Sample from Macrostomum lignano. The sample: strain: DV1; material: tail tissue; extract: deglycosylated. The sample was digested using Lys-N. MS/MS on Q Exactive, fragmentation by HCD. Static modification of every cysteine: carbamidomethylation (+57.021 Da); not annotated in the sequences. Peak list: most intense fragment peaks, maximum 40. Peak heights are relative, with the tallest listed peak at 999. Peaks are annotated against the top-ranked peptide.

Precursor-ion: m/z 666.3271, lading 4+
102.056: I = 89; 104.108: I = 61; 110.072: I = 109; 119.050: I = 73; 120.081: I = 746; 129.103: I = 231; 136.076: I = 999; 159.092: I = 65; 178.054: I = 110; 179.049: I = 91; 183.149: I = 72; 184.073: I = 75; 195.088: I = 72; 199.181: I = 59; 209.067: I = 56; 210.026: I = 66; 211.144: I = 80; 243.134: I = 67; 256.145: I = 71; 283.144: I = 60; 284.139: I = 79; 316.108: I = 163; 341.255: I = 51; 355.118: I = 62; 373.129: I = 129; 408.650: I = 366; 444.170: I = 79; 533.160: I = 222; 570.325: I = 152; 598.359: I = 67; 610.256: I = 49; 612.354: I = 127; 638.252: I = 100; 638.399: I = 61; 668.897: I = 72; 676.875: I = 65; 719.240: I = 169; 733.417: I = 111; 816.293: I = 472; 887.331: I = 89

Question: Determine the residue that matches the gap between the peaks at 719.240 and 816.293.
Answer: They sit 97.053 apart, and that matches proline (P) (residue mass 97.053).

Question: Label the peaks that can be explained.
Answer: 179.049 = y1; 316.108 = y2; 373.129 = y3; 533.160 = y4; 719.240 = y5; 816.293 = y6; 408.650 = y6++; 887.331 = y7; 444.170 = y7++; 341.255 = b3; 570.325 = b5; 612.354 = b11++; 668.897 = b12++; 733.417 = b13++; 355.118 = y3-H2O; 195.088 = internal-GH; 243.134 = internal-IE; 256.145 = internal-PW-CO; 284.139 = internal-PW; 638.252 = internal-PWCGH; 102.056 = imm E; 110.072 = imm H; 120.081 = imm F; 136.076 = imm Y; 159.092 = imm W

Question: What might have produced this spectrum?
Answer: KLVNDPTKDVLIEFYAPWCGHC
ID confidence: 99%
Next best: none

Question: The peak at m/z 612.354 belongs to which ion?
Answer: The signal at m/z 612.354 is annotated b11++: the first 11 residues (KLVNDPTKDVL), charge 2+.

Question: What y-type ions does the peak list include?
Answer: y1, y2, y3, y4, y5, y6 and y7.

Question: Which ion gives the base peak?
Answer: mz=136.076; ion=imm Y; description=the immonium ion of tyrosine

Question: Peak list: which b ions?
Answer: b3, b5, b11, b12 and b13.